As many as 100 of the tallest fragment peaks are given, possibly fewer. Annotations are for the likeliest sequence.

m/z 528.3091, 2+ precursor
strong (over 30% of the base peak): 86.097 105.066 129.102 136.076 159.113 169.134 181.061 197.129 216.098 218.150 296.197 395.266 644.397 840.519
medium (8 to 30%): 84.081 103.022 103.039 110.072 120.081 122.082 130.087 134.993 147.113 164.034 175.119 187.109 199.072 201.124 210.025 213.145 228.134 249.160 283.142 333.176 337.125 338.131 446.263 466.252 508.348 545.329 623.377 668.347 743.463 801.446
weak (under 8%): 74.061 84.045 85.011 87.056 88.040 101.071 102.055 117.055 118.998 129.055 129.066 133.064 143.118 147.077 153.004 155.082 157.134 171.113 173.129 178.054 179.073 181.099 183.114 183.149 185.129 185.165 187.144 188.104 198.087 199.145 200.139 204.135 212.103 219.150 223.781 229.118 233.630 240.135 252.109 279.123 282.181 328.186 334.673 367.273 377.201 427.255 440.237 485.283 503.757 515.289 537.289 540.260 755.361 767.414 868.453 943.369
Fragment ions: 147.113 is y1 +K, 218.150 is y2 +A, 333.176 is y3 +D, 446.263 is y4 +I, 545.329 is y5 +V, 644.397 is y6 +V, 743.463 is y7 +V, 840.519 is y8 +P, 216.098 is b2 +SQ, 129.102 is y1-H2O, 130.087 is y1-NH3, 200.139 is y2-H2O, 201.124 is y2-NH3, 198.087 is b2-H2O, 199.072 is b2-NH3, 188.104 is a2, 296.197 is internal-PVV, 328.186 is internal-VID, 395.266 is internal-PVVV, 427.255 is internal-VVID, 508.348 is internal-PVVVI, 623.377 is internal-PVVVID, 84.045 is imm(Q-NH3), 84.081 is imm(K-NH3), 86.097 is imm(L/I), 88.040 is imm(D), 101.071 is imm(Q)
Sequences that fit:
1) SQPVVVIDAK | firm, 99%
Modified residues: none; Bond coverage: 8 of 9; From protein: Large ribosomal subunit protein uL13B (RPL16B, P26785); Protein positions: 2-11; Taxon: Saccharomyces cerevisiae; Order taken from the database: S1-Q2

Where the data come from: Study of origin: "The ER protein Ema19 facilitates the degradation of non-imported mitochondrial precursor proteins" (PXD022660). The study covers Chlamydomonas reinhardtii and Saccharomyces cerevisiae. Experimental condition: material: cell lysate; medium: full medium with 2% glucose; extract: GFP-Trap co-immunoprecipitation, on-bead tryptic digest. Peptides were produced with trypsin as the protease. Tandem mass spectra were obtained on Q Exactive HF. Processing: isotope clusters collapsed and converted to charge 1; other peaks left as measured.